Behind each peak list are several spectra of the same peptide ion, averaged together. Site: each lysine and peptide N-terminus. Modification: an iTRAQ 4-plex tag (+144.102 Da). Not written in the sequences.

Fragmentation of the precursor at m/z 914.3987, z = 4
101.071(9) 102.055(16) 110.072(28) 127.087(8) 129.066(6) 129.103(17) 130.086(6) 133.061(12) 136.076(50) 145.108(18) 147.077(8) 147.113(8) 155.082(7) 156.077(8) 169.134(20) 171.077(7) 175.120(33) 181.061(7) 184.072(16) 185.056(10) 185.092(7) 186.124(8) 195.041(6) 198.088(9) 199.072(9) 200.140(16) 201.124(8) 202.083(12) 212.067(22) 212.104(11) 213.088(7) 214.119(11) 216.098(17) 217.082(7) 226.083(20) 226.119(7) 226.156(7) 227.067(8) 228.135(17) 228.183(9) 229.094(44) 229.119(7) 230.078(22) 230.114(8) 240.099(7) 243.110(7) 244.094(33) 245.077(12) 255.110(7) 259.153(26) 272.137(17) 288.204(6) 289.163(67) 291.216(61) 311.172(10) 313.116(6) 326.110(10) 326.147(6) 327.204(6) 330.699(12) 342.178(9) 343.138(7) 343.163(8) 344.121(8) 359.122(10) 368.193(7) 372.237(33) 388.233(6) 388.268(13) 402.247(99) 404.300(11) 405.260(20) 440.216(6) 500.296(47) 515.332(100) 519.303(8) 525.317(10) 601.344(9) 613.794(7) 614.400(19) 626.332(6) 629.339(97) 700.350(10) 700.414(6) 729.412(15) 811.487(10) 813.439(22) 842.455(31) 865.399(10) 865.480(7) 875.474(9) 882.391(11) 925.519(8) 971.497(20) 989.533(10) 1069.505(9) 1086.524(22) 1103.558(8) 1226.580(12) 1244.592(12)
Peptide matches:
1) NIQEVNEDTGPVNEQS(ph)DDDNNNNM(ox)NVIINR (weak, 60%)
2) NIQEVNEDT(ph)GPVNEQSDDDNNNNM(ox)NVIINR (very weak, 35%)
These differ only in where the modification sits.
Labelled peaks for the leading candidate: 101.071 -> immonium Q, 102.055 -> immonium E, 127.087 -> int GP-CO, 145.108 -> intact tag, 155.082 -> int GP, 175.120 -> y1, 186.124 -> int VN-CO, 199.072 -> int DT-H2O, 200.140 -> int IN-CO, 201.124 -> int EV-CO, 202.083 -> int DN-CO, 214.119 -> int VN, 216.098 -> int NE-CO, 217.082 -> int DT, 226.083 -> int NE-H2O, 227.067 -> int ED-H2O, 228.135 -> int IN, 229.094 -> int NN, 229.119 -> int EV, 230.078 -> int DN, 244.094 -> int NE, 245.077 -> int ED, 259.153 -> b1, 272.137 -> y2-NH3, 289.163 -> y2, 311.172 -> int PVN, 327.204 -> int NVI, 343.138 -> int NNN, 343.163 -> int EVN, 344.121 -> int DNN, 359.122 -> int NED, 368.193 -> int GPVN, 372.237 -> b2, 402.247 -> y3, 440.216 -> int PVNE, 500.296 -> b3, 515.332 -> y4, 601.344 -> a4, 614.400 -> y5, 629.339 -> b4, 811.487 -> y7-CH4SO, 842.455 -> b6, 875.474 -> y7, 925.519 -> y8-CH4SO, 971.497 -> b7, 1069.505 -> b8-NH3, 1086.524 -> b8, 1103.558 -> y9, 1226.580 -> b10-H2O, 1244.592 -> b10

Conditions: Origin (species): Plasmodium falciparum. The fragmentation method was HCD.